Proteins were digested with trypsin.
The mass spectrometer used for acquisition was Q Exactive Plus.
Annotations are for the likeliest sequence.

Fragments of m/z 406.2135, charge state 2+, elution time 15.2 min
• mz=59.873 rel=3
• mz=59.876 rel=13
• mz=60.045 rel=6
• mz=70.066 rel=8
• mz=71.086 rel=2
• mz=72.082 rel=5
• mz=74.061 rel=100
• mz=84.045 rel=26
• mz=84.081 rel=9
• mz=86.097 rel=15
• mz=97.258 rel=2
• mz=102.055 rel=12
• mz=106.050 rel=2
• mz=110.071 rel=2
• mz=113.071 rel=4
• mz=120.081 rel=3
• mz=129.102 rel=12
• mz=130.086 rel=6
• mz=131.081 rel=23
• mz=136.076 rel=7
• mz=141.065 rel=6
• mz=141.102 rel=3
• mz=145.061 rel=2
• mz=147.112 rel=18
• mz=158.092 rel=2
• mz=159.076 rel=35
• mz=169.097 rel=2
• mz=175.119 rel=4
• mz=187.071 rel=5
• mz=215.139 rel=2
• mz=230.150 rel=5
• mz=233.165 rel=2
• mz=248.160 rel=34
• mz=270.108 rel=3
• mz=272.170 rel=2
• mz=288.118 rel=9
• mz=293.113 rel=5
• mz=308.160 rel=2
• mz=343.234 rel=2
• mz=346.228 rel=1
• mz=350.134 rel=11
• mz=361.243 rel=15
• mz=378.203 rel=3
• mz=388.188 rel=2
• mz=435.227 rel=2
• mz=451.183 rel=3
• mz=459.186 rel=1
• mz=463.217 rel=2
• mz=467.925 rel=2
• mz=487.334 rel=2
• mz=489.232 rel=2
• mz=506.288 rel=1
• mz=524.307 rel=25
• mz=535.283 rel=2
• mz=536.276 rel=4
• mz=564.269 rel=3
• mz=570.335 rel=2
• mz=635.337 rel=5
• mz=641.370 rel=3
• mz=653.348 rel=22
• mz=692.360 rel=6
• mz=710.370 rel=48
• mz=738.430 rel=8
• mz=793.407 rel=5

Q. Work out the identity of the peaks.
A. a1 at 74.061; immonium E-H2O at 84.045; immonium K-NH3 at 84.081; immonium L/I at 86.097; immonium E at 102.055; y1-H2O at 129.102; y1-NH3 at 130.086; a2 at 131.081; immonium Y at 136.076; b2-H2O at 141.065; y1 at 147.112; b2 at 159.076; int. GE at 187.071; int. LT at 215.139; y2-H2O at 230.150; y2 at 248.160; b3-H2O at 270.108; b3 at 288.118; int. EY at 293.113; y3-H2O at 343.234; int. GEY at 350.134; y3 at 361.243; int. YLT at 378.203; b4 at 451.183; int. GEYL at 463.217; y4 at 524.307; b5 at 564.269; y5-H2O at 635.337; y5 at 653.348; y6-H2O at 692.360; y6 at 710.370

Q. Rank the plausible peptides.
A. TGEYLTK (high, 99%)

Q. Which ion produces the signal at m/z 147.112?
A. m/z: 147.112 | Ion: y1 | Description: the last residue (K), charge 1+

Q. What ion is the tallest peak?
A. The ion a1 gives the peak at m/z 74.061; it corresponds to the first residue (T), charge 1+, minus CO.

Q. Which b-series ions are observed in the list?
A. b2, b3, b4 and b5.

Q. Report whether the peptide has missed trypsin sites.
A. No site was missed.